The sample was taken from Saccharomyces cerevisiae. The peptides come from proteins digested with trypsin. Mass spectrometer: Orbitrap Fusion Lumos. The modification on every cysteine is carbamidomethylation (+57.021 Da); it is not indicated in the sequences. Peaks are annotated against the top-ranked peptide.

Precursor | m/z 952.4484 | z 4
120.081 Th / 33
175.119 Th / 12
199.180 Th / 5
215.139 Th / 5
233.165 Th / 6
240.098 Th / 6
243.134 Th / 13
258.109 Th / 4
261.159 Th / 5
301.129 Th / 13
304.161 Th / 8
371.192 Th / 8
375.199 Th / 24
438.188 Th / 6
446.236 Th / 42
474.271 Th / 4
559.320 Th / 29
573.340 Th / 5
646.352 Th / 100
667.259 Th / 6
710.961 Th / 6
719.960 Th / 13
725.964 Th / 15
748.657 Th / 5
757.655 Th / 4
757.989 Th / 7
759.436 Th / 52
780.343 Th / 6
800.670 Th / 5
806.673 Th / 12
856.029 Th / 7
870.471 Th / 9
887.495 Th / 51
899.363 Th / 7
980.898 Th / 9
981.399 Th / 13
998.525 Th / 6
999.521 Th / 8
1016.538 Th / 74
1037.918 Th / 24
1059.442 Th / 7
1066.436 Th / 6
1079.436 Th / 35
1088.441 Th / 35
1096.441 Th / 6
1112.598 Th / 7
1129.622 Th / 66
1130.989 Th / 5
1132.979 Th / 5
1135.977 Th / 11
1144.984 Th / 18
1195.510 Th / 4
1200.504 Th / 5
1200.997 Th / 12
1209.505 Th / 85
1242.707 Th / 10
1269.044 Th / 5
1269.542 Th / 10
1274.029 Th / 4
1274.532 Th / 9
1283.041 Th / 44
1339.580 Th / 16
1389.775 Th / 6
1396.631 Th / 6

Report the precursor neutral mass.
3805.764 Da = 4 × (m/z − 1.00728).

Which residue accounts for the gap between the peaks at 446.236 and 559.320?
A difference of 113.084 is observed; it matches leucine or isoleucine (L/I), residue mass 113.084.

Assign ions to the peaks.
immonium F: 120.081
y1+: 175.119
internal TL: 215.139
internal FI-CO: 233.165
internal EQ-H2O: 240.098
internal LE: 243.134
internal EQ: 258.109
internal FI: 261.159
b2+: 301.129
y2+: 304.161
internal IEQ: 371.192
y3+: 375.199
b3+: 438.188
y4+: 446.236
y5+: 559.320
y6+: 646.352
b5+: 667.259
b18+++: 725.964
y7+: 759.436
b6+: 780.343
b20+++: 806.673
y8-NH3+: 870.471
y8+: 887.495
b15++: 899.363
b16++: 980.898
b16++ iso1: 981.399
y9-H2O+: 998.525
y9-H2O+ iso1: 999.521
y9+: 1016.538
b17++: 1037.918
b18++: 1088.441
b9+: 1096.441
y10-NH3+: 1112.598
y10+: 1129.622
b19-H2O++: 1135.977
b19++: 1144.984
b20-H2O++: 1200.504
b20-NH3++: 1200.997
b20++: 1209.505
y11+: 1242.707
b21-H2O++: 1274.029
b21-NH3++: 1274.532
b21++: 1283.041
b22++: 1339.580
y12+: 1389.775

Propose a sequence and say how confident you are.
{"YHHNDISNDSQSHFDYNTLEFIIEQLSIAAER": "99%"}

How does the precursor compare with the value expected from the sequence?
Compared with the calculated m/z (952.4475), the error amounts to +1.0 ppm.